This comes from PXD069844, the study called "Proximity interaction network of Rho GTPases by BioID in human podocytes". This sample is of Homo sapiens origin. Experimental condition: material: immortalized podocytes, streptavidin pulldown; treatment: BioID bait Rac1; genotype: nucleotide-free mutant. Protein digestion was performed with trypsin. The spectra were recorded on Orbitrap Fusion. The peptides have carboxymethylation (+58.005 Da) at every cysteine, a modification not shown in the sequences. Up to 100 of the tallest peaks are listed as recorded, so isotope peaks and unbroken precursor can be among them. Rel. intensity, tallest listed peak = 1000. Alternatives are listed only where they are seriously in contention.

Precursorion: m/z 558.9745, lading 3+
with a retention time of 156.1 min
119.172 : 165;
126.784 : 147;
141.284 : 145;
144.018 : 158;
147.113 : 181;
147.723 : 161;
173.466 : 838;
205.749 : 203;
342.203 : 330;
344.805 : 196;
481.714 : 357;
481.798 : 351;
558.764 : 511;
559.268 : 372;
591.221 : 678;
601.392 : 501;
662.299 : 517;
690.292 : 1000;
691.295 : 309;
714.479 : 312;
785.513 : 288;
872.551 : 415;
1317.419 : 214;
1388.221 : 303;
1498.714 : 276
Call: SRDCAVLSAIIDLIK, 0.99
Monoisotopic mass: 1673.9022 Da
Precursor error: -0.3 ppm
Residues the ladder does not order: S1-A5, I11-I14
Fragment matches:
y1: 147.113
int IID: 342.203
b5: 591.221
y5: 601.392
a6: 662.299
b6: 690.292
b6 iso1: 691.295
y6: 714.479
y7: 785.513
y8: 872.551